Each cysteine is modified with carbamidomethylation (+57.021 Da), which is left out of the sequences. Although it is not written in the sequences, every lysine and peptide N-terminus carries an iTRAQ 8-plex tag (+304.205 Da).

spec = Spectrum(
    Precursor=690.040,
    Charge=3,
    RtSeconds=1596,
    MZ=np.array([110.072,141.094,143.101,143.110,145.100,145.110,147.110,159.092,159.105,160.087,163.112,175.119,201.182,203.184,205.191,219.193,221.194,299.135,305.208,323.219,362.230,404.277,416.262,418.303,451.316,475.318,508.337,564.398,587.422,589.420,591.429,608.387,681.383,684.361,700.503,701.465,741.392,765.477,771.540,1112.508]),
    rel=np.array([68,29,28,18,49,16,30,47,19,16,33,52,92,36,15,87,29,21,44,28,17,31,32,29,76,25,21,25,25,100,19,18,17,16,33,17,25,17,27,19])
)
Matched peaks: 451.316 (y1), 564.398 (y2), 701.465 (y3), 741.392 (y9-H2O^2), 684.361 (precursor-NH3^3), 110.072 (H immonium)
Possible identities:
  TYHFEEQQHLK [doubtful, 35%]
  VCTEGGVTEEHIK selected as M+1 [doubtful, 10%]
  anything else [tentative, 55%]
More than one sequence is compatible with the scan.
Precursor neutral mass: 2067.098 Da

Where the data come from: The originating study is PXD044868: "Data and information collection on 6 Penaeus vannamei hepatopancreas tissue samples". In terms of species, the sample is from Penaeus vannamei. Enzyme used for proteolysis: trypsin. The instrument used was Q Exactive HF.